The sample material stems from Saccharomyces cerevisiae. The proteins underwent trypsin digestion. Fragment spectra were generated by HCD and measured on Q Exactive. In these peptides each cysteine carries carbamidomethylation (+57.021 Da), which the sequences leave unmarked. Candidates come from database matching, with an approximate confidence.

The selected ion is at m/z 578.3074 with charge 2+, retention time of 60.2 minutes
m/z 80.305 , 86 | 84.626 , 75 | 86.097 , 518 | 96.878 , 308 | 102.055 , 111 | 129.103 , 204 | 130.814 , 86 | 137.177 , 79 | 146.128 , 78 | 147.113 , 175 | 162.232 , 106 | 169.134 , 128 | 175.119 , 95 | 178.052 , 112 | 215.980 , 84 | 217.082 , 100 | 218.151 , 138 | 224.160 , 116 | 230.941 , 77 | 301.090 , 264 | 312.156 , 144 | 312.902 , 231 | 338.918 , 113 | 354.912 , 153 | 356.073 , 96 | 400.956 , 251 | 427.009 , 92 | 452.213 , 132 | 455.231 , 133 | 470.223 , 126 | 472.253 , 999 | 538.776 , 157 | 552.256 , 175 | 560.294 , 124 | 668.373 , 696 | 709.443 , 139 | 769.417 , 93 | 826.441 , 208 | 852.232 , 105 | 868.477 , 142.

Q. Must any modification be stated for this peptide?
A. Modifications to report: none.

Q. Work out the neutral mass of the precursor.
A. Subtract 1.00728 from the m/z and multiply the result by 2: 1154.600 Da.

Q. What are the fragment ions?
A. 147.113 = y1 | 472.253 = y4 | 668.373 = y6 | 769.417 = y7 | 826.441 = y8 | 217.082 = b2 | 129.103 = y1-H2O | 455.231 = y4-NH3 | 312.156 = b3-H2O | 470.223 = b5-H2O | 102.055 = a1 | 86.097 = Imm-L/I

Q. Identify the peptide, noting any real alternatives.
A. ESLGTPVPNNK
Match probability: 0.99

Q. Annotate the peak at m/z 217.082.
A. You are looking at b2 at m/z 217.082, which corresponds to the first 2 residues (ES), charge 1+.

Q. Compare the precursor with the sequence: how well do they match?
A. Error in ppm: +6.1 (calculated m/z 578.3039).